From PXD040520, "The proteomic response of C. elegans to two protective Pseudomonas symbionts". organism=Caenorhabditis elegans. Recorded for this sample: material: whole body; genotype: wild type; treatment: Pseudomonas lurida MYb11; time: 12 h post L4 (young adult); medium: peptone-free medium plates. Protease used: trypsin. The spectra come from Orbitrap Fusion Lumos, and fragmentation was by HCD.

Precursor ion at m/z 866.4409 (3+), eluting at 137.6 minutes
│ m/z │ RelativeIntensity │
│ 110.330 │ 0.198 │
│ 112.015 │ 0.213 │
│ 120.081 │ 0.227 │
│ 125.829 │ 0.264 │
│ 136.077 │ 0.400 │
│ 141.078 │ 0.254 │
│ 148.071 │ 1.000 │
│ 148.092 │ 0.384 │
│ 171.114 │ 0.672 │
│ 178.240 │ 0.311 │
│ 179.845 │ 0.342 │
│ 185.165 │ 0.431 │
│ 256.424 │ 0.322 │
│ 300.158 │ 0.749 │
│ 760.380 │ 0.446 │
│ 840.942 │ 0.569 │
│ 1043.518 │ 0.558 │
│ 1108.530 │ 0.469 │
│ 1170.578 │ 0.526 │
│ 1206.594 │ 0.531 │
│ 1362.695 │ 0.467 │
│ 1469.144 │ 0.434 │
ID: VAEIVGAYDLGFGVVM(+15.99)GAHQSIGYK
ID confidence: 0.60
Close rivals: none close
Precursor neutral mass: 2596.301 Da
Ion assignments: {"120.081": "immonium F", "136.077": "immonium Y", "171.114": "b2", "300.158": "b3", "1043.518": "y20++", "1206.594": "y11", "1362.695": "y13"}